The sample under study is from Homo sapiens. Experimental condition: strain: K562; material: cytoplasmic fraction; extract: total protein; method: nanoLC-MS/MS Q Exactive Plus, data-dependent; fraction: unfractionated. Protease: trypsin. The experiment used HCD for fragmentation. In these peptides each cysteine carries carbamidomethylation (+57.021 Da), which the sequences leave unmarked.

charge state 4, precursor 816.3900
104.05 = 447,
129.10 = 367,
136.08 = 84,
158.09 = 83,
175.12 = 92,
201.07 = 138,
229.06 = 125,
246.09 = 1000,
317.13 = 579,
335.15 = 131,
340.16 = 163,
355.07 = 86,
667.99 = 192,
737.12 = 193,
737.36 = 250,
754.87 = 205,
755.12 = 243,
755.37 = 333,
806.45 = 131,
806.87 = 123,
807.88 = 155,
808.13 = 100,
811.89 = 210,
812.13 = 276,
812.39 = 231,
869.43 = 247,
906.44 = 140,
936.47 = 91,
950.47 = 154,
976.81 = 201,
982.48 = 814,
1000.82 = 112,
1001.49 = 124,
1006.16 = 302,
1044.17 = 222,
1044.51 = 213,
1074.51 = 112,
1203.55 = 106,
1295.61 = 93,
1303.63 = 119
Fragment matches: 1074.51 y8; 1203.55 y9; 1303.63 y22(2+); 869.43 y22(3+); 950.47 y24(3+); 737.36 y25(4+); 755.12 y26(4+); 1044.51 y27(3+); 246.09 b2; 317.13 b3; 129.10 y1-18; 229.06 b2-17; 811.89 precursor-18(4+); 812.13 precursor-17(4+); 104.05 imm M; 136.08 imm Y; 755.37 y26(4+) iso1; 812.39 precursor-17(4+) iso1
Sequences that fit:
1) MNAPN[Deamidated]QPPHKDTGKTVENVEEYSYKQEK | tentative, 45%
2) MNAPNQ[Deamidated]PPHKDTGKTVENVEEYSYKQEK | speculative, 25%
3) MNAPNQPPHKDTGKTVENVEEYSYKQEK isolated at M+1 | speculative, 15%
4) MNAPNQPPHKDTGKTVEN[Deamidated]VEEYSYKQEK | speculative, 5%
Precursor neutral mass: 3261.531 Da